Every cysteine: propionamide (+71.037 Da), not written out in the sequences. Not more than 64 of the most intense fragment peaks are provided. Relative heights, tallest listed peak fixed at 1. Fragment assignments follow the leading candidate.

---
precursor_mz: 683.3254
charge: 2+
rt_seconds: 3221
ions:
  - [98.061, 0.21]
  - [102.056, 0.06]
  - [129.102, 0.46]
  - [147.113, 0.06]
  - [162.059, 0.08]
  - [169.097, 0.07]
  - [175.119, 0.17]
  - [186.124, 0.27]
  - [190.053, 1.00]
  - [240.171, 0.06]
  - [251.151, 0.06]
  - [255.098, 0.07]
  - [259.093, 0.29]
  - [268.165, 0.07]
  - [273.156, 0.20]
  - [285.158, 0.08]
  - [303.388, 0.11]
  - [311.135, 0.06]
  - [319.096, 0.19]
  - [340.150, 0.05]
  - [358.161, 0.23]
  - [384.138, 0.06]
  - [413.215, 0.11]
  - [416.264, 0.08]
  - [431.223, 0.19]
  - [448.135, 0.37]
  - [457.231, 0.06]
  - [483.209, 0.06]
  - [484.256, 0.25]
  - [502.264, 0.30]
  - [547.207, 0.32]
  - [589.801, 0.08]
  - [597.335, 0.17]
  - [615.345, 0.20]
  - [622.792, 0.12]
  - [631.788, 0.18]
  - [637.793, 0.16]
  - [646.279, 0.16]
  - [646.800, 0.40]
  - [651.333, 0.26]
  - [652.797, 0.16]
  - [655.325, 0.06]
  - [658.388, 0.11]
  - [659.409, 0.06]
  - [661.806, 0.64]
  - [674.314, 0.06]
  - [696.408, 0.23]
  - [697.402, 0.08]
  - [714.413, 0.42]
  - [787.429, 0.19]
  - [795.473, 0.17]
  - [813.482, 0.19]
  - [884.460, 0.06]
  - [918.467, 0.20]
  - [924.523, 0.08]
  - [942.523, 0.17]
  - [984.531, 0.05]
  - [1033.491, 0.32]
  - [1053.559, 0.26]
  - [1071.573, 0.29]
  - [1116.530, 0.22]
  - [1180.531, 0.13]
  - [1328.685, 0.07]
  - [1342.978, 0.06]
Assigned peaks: 175.119 [y1 +R], 416.264 [y3 +IQ], 658.388 [y5 +EI], 787.429 [y6 +E], 918.467 [y7 +M], 1033.491 [y8 +D], 1180.531 [y9 +M(ox)], 186.124 [b2 +GK], 1116.530 [y9-CH4SO], 169.097 [b2-NH3], 651.333 [precursor-CH4SO(2+)], 674.314 [precursor-H2O(2+)], 102.056 [imm E]
Likeliest peptide: GKM(ox)DMEEIIQR [good, 90%]
Precursor error: -4.8 ppm
Bonds covered: 7 of 10
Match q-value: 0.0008
Source protein: Polyadenylate-binding protein-interacting protein 1 (PAIP1, Q9H074)
Species: Homo sapiens
Residues whose order the peaks leave open: G1-K2, E7-I8, I9-Q10

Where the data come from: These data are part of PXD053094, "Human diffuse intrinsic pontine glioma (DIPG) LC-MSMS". Sample origin: Homo sapiens. Proteins were cut into peptides with trypsin. Instrument: Q Exactive HF, HCD.